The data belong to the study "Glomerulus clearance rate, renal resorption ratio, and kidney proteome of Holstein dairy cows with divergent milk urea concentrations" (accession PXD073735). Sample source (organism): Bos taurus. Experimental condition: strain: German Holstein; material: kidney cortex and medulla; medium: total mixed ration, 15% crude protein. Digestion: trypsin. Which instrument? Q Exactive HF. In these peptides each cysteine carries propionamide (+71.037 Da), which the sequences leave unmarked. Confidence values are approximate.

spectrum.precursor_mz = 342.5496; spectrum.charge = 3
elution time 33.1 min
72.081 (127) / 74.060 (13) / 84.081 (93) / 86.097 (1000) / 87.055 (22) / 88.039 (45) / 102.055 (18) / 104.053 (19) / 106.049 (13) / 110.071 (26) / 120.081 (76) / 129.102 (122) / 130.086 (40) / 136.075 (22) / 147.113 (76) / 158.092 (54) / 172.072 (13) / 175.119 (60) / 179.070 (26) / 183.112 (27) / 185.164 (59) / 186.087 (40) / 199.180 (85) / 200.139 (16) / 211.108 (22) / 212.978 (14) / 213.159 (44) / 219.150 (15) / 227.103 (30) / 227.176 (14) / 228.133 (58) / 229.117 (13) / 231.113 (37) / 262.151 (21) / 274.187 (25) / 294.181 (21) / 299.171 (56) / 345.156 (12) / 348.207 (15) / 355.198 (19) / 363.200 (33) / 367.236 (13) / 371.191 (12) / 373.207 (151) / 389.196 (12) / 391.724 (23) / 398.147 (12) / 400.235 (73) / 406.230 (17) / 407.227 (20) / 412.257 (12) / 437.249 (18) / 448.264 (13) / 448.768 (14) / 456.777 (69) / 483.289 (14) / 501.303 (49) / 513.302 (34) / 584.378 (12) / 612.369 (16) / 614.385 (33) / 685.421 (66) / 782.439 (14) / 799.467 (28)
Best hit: ILNALKPEK (very strong)
Calculated monoisotopic mass: 1024.6281 Da; Matched intensity: 71%; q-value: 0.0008; Protein: Monofunctional C1-tetrahydrofolate synthase, mitochondrial (MTHFD1L, Q0VCR7); Residues: 167-175
Marked peaks:
* 147.113 = y1
* 74.060 = y1^2+
* 373.207 = y3
* 501.303 = y4
* 614.385 = y5
* 685.421 = y6
* 799.467 = y7
* 400.235 = y7^2+
* 456.777 = y8^2+
* 227.176 = b2
* 412.257 = b4
* 129.102 = y1-18
* 130.086 = y1-17
* 355.198 = y3-18
* 483.289 = y4-18
* 782.439 = y7-17
* 391.724 = y7-17^2+
* 448.264 = y8-17^2+
* 367.236 = b7-17^2+
* 199.180 = a2
* 158.092 = int. NA-28
* 186.087 = int. NA
* 200.139 = int. LN-28
* 227.103 = int. PE
* 228.133 = int. LN
* 299.171 = int. LNA
* 84.081 = imm(K-17)
* 86.097 = imm(L/I)
* 87.055 = imm(N)
* 102.055 = imm(E)
* 448.768 = y8-17^2+ M+1